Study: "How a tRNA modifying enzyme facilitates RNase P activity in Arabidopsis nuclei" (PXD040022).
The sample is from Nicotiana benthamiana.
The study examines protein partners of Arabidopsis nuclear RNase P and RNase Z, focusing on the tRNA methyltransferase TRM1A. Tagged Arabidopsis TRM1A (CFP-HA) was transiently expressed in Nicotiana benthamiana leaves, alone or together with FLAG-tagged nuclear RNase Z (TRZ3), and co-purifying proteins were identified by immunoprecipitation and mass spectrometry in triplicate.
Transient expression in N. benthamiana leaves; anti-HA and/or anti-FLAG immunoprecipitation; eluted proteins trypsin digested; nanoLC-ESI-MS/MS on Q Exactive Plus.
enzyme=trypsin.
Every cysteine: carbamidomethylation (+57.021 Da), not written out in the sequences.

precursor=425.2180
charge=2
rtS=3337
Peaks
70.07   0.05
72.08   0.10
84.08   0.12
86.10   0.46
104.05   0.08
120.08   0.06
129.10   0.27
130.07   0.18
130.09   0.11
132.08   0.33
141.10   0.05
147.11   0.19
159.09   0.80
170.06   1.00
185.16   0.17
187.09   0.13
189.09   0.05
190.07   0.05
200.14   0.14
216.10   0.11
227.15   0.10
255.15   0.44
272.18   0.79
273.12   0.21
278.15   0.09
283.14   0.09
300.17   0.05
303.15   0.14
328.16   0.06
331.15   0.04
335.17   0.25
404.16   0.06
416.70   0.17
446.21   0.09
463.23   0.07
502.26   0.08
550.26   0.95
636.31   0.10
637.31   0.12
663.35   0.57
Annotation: 147.11 [y1 +K]; 278.15 [y2 +M]; 335.17 [y3 +G]; 463.23 [y4 +Q]; 550.26 [y5 +S]; 663.35 [y6 +I]; 300.17 [b2 +WI]; 129.10 [y1-H2O]; 130.09 [y1-NH3]; 446.21 [y4-NH3]; 272.18 [a2]; 416.70 [p-NH3^2]; 216.10 [int. SQ]; 273.12 [int. SQG]; 404.16 [int. SQGM]; 84.08 [imm K-NH3]; 86.10 [imm L/I]; 104.05 [imm M]; 159.09 [imm W]
Interpretation: WISQGMK
Assignment confidence: 99%
Other possibilities: -
Modified residues: none | Molecular formula: C38H60N10O10S | Monoisotopic mass: 848.4215 Da | Error: -0.0 ppm | Matched intensity: 61% | Bond coverage: 6 of 6 | Residues the ladder does not order: none